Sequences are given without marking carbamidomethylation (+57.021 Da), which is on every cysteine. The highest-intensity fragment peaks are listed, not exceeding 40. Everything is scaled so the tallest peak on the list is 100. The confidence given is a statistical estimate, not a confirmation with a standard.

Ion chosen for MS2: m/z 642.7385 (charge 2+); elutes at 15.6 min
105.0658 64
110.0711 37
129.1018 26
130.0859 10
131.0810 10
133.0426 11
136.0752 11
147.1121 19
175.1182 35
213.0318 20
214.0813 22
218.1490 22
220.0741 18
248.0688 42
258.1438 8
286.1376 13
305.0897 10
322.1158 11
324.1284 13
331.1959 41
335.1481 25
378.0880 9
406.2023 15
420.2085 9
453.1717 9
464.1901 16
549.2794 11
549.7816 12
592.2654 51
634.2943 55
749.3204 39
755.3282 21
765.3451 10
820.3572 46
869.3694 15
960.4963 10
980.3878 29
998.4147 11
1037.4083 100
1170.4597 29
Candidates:
1. SCGCADGLECR	0.99
Mods: only the fixed ones
Formula: C46H77N17O20S3
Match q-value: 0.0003
Protein: Uncharacterized protein LOC116303313 (LOC116303313, A0A6P8IQZ6)
Position in protein: 63-73
Termini: one end was not made by the enzyme
Ion assignments:
immonium C(cam): 133.0426
y1: 175.1182
a2: 220.0741
b2: 248.0688
int DGL: 286.1376
b3: 305.0897
y2: 335.1481
int CGC: 378.0880
y3: 464.1901
y5: 634.2943
y6: 749.3204
y7: 820.3572
y8: 980.3878
y9: 1037.4083

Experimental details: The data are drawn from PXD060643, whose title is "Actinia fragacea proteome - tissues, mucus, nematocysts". The material is from Actinia fragacea. Sample conditions: extract: SDT buffer protein extract, trypsin digest. The peptides come from proteins digested with trypsin. These are HCD spectra acquired on Q Exactive HF.